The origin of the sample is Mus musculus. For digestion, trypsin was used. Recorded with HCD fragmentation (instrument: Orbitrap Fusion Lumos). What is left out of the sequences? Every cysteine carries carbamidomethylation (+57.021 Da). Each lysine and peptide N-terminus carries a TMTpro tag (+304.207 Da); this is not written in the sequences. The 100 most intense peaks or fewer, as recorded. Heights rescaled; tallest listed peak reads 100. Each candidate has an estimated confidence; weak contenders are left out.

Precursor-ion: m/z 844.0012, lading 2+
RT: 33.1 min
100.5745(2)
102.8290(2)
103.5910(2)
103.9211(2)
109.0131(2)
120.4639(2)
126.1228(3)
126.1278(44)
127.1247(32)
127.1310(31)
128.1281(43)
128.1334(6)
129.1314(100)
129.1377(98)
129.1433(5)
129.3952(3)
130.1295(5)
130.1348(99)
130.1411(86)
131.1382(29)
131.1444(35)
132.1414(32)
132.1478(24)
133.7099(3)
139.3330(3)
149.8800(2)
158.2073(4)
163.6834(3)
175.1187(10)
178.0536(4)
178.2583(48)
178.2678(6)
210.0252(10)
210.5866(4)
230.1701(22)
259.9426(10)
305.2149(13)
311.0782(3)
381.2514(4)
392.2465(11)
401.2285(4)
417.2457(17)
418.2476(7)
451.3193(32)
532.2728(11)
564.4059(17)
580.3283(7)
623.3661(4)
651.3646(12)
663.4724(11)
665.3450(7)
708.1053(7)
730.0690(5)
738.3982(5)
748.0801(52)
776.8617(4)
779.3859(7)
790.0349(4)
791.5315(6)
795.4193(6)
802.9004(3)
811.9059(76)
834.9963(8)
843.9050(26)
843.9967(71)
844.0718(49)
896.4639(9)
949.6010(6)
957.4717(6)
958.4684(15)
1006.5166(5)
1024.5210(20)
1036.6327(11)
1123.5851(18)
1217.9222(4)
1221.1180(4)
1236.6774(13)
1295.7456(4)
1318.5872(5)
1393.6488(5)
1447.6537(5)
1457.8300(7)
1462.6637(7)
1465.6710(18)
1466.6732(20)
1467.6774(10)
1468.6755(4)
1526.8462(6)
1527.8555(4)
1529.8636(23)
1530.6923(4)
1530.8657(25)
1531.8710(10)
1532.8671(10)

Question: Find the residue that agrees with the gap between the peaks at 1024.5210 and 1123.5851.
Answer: The interval measures 99.0641 and matches valine (V), residue mass 99.0684.

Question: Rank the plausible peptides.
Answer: SSTASGTQVLK, 99%

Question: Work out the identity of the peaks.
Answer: reporter at 126.1228 | reporter at 126.1278 | reporter at 127.1247 | reporter at 127.1310 | reporter at 128.1281 | reporter at 128.1334 | reporter at 129.1314 | reporter at 129.1377 | reporter at 129.1433 | reporter at 130.1295 | reporter at 130.1348 | reporter at 130.1411 | reporter at 131.1382 | reporter at 131.1444 | reporter at 132.1414 | reporter at 132.1478 | tag ion at 305.2149 | b1 at 392.2465 | y1 at 451.3193 | y2 at 564.4059 | b3 at 580.3283 | a4 at 623.3661 | b4 at 651.3646 | y3 at 663.4724 | b5 at 738.3982 | y4 at 791.5315 | b6 at 795.4193 | p-H2O++ at 834.9963 | p++ at 843.9967 | b7 at 896.4639 | y6 at 949.6010 | b8-H2O at 1006.5166 | b8 at 1024.5210 | y7 at 1036.6327 | b9 at 1123.5851 | b10 at 1236.6774 | y10 at 1295.7456

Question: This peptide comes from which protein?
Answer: Integrin alpha-5 (Itga5, P11688), residues 904 to 914.